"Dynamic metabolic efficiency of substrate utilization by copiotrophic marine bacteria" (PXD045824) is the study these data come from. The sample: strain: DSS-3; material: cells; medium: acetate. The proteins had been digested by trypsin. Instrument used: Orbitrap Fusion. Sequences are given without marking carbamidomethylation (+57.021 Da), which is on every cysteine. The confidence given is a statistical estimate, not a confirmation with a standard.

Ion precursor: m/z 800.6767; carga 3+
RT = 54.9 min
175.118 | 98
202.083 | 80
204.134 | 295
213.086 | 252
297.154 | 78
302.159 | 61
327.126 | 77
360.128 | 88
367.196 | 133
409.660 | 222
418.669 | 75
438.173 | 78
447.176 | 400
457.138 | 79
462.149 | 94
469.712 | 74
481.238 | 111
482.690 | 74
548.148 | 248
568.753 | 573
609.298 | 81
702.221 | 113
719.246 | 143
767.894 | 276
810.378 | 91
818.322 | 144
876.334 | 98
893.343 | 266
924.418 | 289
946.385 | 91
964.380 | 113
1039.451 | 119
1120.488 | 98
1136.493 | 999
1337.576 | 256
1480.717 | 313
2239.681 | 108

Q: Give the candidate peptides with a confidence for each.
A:
#1 QECM[Oxidation]ATVGAVSNPDNSNQNYGK, high

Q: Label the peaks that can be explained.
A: 1136.493 (y10), 568.753 (y10^2), 204.134 (y2), 924.418 (y8), 893.343 (b8), 1337.576 (y12), 213.086 (int(PD)), 548.148 (b4-NH3), 818.322 (b7-H2O), 719.246 (b6-H2O), 367.196 (y3), 1039.451 (y9), 964.380 (b9), 481.238 (y4), 876.334 (b8-NH3), 810.378 (y7), 946.385 (b9-H2O), 609.298 (y5), 202.083 (int(SN))

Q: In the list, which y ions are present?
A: y2, y3, y4, y5, y7, y8, y9, y10 and y12.